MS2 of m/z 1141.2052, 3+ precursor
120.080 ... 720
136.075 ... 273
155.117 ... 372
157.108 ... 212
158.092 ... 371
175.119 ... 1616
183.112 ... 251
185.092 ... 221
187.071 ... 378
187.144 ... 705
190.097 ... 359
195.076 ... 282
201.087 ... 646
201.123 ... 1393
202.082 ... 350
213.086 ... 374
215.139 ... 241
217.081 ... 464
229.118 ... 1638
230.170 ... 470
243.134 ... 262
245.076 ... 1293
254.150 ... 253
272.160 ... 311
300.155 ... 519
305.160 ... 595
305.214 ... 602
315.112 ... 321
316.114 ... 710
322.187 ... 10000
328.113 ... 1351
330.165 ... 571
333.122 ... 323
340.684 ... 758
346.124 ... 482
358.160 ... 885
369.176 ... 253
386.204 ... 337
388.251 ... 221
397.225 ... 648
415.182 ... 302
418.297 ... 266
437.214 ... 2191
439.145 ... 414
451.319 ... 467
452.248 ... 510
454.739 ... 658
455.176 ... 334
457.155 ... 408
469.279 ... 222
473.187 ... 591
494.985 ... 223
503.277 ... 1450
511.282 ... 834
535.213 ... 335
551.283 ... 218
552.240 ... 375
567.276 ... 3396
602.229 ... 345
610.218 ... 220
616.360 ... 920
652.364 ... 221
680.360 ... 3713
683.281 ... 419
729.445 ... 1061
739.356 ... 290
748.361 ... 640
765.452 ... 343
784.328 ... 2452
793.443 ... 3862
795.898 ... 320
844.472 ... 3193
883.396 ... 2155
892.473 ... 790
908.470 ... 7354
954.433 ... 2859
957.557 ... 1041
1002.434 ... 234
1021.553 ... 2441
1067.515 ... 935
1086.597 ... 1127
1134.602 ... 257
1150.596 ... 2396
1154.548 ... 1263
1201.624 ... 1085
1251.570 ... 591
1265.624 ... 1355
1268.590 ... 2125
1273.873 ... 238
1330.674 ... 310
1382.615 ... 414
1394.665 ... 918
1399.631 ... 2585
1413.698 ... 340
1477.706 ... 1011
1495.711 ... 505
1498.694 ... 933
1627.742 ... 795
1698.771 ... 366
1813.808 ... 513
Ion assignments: 175.119: y1+ +R, 322.187: y2+ +F, 437.214: y3+ +D, 552.240: y4+ +D, 683.281: y5+ +M, 784.328: y6+ +T, 883.396: y7+ +V, 954.433: y8+ +A, 1067.515: y9+ +L, 1154.548: y10+ +S, 1268.590: y11+ +N, 1399.631: y12+ +M, 1498.694: y13+ +V, 1627.742: y14+ +E, 1698.771: y15+ +A, 1813.808: y16+ +D, 452.248: b1+ +[TMTpro]-M[Oxidation], 567.276: b2+ +D, 680.360: b3+ +L, 793.443: b4+ +I, 908.470: b5+ +D, 1021.553: b6+ +L, 1150.596: b7+ +E, 1265.624: b8+ +D, 1394.665: b9+ +E, 1495.711: b10+ +T, 157.108: y1-H2O+, 158.092: y1-NH3+, 305.160: y2-NH3+, 535.213: y4-NH3+, 1251.570: y11-NH3+, 1382.615: y12-NH3+, 503.277: b2-CH4SO+, 616.360: b3-CH4SO+, 729.445: b4-CH4SO+, 844.472: b5-CH4SO+, 957.557: b6-CH4SO+, 1086.597: b7-CH4SO+, 1201.624: b8-CH4SO+, 1330.674: b9-CH4SO+, 1477.706: b10-H2O+, 652.364: a3+, 765.452: a4+, 183.112: internal SL-H2O, 187.071: internal DA, 187.144: internal TI-CO, 201.087: internal AE, 201.123: internal SL, 202.082: internal NS, 215.139: internal TI, 217.081: internal ED-CO, 229.118: internal DL, 243.134: internal LE, 245.076: internal ED, 254.150: internal SLA-H2O, 272.160: internal SLA, 300.155: internal IDA, 315.112: internal MNS-H2O, 316.114: internal DAE, 328.113: internal DET-H2O, 330.165: internal TID, 333.122: internal MNS, 346.124: internal DET, 358.160: internal DLE, 386.204: internal NSLA, 415.182: internal DAEV, 473.187: internal DLED, 120.080: F immonium, 305.214: tag ion
Candidate peptides:
1. [TMTpro]-M[Oxidation]DLIDLEDETIDAEVMNSLAVTMDDFR - 99%
Molecular formula: C138[13C]7H234N32[15N]2O54S3; Calculated monoisotopic mass: 3420.5947 Da; Mass error: -0.3 ppm; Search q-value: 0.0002; Source protein: Transitional endoplasmic reticulum ATPase (Vcp, Q01853); Position in protein: 427-453; Taxon: Mus musculus

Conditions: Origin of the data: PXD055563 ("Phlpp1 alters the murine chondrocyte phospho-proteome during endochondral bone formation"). Organism of origin: Mus musculus. Proteins were digested with trypsin. The instrument used was Orbitrap Fusion Lumos.